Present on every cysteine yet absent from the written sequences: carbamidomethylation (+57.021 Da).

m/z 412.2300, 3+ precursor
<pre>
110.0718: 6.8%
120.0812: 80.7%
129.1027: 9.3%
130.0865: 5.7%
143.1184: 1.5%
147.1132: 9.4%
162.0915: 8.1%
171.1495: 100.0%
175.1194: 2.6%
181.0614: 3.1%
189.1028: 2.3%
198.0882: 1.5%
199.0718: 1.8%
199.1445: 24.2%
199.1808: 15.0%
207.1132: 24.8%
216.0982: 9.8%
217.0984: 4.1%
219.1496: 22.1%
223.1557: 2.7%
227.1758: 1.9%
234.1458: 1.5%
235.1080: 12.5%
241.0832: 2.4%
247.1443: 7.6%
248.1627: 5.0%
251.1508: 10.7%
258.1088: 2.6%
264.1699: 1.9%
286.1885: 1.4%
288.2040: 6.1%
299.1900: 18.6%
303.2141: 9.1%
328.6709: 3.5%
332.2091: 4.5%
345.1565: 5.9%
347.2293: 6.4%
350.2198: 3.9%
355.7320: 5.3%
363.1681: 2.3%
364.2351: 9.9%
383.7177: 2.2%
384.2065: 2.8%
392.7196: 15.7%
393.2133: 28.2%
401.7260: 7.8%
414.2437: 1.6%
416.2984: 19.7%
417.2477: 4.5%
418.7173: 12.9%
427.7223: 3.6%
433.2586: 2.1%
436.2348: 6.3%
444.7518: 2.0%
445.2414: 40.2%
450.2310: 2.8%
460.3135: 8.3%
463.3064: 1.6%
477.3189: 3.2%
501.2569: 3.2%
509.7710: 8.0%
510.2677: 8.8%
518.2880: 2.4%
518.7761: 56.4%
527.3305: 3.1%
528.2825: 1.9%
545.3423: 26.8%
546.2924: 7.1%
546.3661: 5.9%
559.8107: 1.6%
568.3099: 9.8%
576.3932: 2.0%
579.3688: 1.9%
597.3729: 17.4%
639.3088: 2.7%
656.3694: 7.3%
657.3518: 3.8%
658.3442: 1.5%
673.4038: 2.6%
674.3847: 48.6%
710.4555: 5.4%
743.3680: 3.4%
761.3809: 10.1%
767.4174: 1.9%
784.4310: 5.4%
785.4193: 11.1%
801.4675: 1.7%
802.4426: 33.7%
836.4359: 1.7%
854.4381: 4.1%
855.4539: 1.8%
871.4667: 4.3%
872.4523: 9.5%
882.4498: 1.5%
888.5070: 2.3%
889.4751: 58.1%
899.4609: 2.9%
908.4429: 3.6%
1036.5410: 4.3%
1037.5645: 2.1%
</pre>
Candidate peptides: {"VVFSQQ[+0.9840]ELRK": "98%"}
Modified residues: deamidation on Q6
Calculated monoisotopic mass: 1233.6717 Da
Mass error: -2.9 ppm
Protein: Methionine-R-sulfoxide reductase B3 (MSRB3, Q8IXL7)
Protein positions: 43-52
Taxon: Homo sapiens
Explained peaks: a2 171.1495; imm(F) 120.0812; y7 889.4751; y8++ 518.7761; y5 674.3847; y7++ 445.2414; y6 802.4426; y6-NH3++ 393.2133; y4 545.3423; FS-CO internal 207.1132; b2 199.1445; VF-CO internal 219.1496; y3 416.2984; y6-H2O++ 392.7196; FS internal 235.1080; y6-NH3 785.4193; SQ internal 216.0982; y9++ 568.3099; y7-NH3 872.4523; y1 147.1132; y1-H2O 129.1027; y2 303.2141; y8-NH3++ 510.2677; y8-H2O++ 509.7710; y6++ 401.7260; VF internal 247.1443; y5-H2O 656.3694; y7-H2O++ 436.2348; FSQ-H2O internal 345.1565; y1-NH3 130.0865; y6-H2O 784.4310; y8 1036.5410; y7-H2O 871.4667; FS-H2O internal 217.0984; y5-NH3 657.3518; y4-H2O 527.3305; QQ[+0.9840] internal 258.1088; FSQ internal 363.1681; y4-H2O++ 264.1699; Q[+0.9840]ELR internal 528.2825; SQ-H2O internal 198.0882; y2-NH3 286.1885

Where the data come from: The sample analysed here came from Homo sapiens. The proteins had been digested by trypsin. Fragmented by HCD.